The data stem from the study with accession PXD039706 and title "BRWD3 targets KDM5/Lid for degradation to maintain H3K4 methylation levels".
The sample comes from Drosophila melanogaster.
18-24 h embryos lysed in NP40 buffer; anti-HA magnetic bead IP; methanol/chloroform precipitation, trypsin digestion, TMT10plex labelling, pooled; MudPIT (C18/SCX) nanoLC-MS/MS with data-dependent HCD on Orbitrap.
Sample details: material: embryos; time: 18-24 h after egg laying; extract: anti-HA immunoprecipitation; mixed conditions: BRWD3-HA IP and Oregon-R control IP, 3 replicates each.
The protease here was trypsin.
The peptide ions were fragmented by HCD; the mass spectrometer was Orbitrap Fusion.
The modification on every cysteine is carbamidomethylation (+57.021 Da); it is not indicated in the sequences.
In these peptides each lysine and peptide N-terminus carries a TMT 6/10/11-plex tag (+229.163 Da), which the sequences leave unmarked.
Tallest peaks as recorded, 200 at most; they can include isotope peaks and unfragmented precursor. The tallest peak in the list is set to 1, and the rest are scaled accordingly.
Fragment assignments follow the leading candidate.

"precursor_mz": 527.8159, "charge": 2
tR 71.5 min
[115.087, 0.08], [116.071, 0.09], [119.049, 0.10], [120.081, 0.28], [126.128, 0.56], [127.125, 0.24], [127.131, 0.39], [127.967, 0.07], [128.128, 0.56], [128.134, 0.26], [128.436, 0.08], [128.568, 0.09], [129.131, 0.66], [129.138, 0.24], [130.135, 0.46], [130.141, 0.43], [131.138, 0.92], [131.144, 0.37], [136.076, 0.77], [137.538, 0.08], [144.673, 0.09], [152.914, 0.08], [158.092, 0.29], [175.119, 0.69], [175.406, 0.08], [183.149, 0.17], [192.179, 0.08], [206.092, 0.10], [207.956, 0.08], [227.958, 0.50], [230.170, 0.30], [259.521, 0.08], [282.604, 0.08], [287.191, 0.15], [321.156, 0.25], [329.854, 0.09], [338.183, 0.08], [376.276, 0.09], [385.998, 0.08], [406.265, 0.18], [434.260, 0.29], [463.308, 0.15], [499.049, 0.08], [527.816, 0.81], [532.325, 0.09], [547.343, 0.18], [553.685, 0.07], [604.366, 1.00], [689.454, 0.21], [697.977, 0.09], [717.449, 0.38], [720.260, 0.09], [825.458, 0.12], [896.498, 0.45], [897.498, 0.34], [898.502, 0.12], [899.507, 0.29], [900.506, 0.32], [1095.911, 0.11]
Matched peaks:
604.366: b4
131.138: reporter ion
527.816: p 2+
136.076: Y immonium
175.119: y1
129.131: reporter ion
126.128: reporter ion
128.128: reporter ion
130.135: reporter ion
130.141: reporter ion
127.131: reporter ion
717.449: b5
131.144: reporter ion
230.170: cleaved tag
434.260: b2
158.092: y1-NH3
120.081: F immonium
128.134: reporter ion
321.156: y2-NH3
127.125: reporter ion
129.138: reporter ion
689.454: a5
547.343: b3
406.265: a2
287.191: b1
338.183: y2
Interpretation: GFLGLYR
Match confidence: high
Formula: C48[13C]4H80N11[15N]O11; Error: -0.2 ppm; Protein: Citrate transport protein (sea, Q7KSQ0); Location: 87-93; Measured neutral mass: 1053.617 Da; Order not fixed by the main ion series: none